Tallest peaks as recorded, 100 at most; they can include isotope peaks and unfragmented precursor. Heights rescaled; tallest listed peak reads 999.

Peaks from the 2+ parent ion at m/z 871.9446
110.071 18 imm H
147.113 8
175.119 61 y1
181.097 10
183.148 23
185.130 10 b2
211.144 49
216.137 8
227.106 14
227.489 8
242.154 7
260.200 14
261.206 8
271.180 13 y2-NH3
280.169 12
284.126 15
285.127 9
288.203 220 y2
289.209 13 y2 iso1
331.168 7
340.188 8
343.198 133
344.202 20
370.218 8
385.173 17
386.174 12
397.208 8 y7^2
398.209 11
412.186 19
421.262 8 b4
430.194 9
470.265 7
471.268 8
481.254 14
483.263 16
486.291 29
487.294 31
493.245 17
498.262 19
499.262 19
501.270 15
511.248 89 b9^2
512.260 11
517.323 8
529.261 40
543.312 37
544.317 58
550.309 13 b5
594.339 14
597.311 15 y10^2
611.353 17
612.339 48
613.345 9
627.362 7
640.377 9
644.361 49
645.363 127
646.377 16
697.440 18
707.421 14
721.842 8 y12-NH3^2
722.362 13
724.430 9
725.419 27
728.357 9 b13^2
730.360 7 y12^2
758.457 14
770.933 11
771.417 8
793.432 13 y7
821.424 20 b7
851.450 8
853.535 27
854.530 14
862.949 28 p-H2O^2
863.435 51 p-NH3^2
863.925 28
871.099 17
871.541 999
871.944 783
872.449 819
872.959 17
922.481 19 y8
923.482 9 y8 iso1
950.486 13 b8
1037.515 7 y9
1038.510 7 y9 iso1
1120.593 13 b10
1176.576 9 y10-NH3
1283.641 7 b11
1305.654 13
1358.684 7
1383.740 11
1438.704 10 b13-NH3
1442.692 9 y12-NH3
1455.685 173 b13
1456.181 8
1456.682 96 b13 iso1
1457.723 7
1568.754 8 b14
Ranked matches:
  ALVHERDEAVYGDLR - near certain, 99%
Elemental formula: C75H119N23O25
Theoretical neutral mass: 1741.8747 Da
Error: -0.1 ppm
Matched intensity: 20%
Backbone bonds with an ion: 12 of 14
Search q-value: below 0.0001
Neutral mass: 1741.875 Da
Order taken from the database: A1-L2, G12-D13

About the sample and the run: Species of origin: Bos taurus. Sample conditions: strain: Holstein; material: rumen epithelium. Digest: trypsin. Which instrument and fragmentation? Q Exactive HF and HCD.